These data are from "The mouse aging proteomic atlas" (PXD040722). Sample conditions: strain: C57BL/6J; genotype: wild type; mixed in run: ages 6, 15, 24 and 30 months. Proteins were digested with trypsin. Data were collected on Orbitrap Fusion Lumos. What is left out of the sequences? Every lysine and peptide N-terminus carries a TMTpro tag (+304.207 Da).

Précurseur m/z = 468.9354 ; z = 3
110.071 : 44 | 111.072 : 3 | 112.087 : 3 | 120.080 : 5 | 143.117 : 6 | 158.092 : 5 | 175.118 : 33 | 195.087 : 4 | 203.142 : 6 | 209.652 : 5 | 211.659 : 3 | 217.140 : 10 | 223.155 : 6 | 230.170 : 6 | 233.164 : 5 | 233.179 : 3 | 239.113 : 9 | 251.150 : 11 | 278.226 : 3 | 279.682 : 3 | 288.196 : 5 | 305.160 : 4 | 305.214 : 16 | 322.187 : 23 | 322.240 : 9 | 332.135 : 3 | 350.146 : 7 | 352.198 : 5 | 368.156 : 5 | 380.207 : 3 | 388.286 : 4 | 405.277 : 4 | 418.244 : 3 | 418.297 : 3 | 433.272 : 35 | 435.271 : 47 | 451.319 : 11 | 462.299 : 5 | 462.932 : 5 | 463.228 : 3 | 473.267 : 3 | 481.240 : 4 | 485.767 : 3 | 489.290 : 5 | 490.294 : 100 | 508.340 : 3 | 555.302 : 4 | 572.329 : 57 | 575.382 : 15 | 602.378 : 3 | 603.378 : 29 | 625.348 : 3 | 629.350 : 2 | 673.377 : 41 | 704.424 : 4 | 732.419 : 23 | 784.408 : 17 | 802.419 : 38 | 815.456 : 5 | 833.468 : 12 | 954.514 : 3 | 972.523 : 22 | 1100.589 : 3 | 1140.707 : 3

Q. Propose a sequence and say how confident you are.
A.
  QGIETHLFR (confidence 0.99)

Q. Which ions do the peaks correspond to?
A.
110.071 → imm(H)
112.087 → imm(R-NH3)
120.080 → imm(F)
158.092 → y1-NH3+
175.118 → y1+
223.155 → HL-CO internal
239.113 → TH internal
251.150 → HL internal
305.160 → y2-NH3+
305.214 → tag ion
322.187 → y2+
350.146 → ETH-H2O internal
352.198 → THL internal
368.156 → ETH internal
405.277 → a1+
418.244 → y3-NH3+
433.272 → b1+
435.271 → y3+
462.299 → a2+
462.932 → precursor-H2O+++
473.267 → b2-NH3+
481.240 → IETH internal
485.767 → b6++
490.294 → b2+
555.302 → y4-NH3+
572.329 → y4+
575.382 → a3+
603.378 → b3+
673.377 → y5+
704.424 → a4+
732.419 → b4+
784.408 → y6-H2O+
802.419 → y6+
815.456 → b5-H2O+
833.468 → b5+
954.514 → y8-H2O+
972.523 → y8+

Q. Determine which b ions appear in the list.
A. b1, b2, b3, b4, b5 and b6.

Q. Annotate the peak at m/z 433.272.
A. m/z 433.272 = b1+; the first residue (Q), charge 1+.

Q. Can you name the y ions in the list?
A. y1, y2, y3, y4, y5, y6 and y8.

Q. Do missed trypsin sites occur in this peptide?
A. No.